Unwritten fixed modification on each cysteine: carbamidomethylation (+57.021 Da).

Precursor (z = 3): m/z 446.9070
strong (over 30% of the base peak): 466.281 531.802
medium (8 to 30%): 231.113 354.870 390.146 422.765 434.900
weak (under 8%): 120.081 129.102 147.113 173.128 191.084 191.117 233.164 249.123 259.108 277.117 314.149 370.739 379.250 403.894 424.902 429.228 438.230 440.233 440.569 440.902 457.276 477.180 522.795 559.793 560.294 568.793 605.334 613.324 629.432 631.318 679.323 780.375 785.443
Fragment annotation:
mz,ion
120.081,imm. F
129.102,y1-H2O
147.113,y1
249.123,a2
259.108,b2-H2O
277.117,b2
354.870,y10+++
370.739,y7-NH3++
379.250,y7++
390.146,b3-H2O
403.894,y11+++
422.765,y8++
440.902,prec-H2O+++
457.276,y9-H2O++
466.281,y9++
477.180,b4-H2O
522.795,y10-H2O++
531.802,y10++
605.334,y11++
629.432,y6
Rank 1: EFMSSQAKAVIK (0.99)
Precursor error: -1.6 ppm | Intensity explained: 81%

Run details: Conditions of this sample: run type: standard. The method of fragmentation was HCD. The peptides are synthetic standards.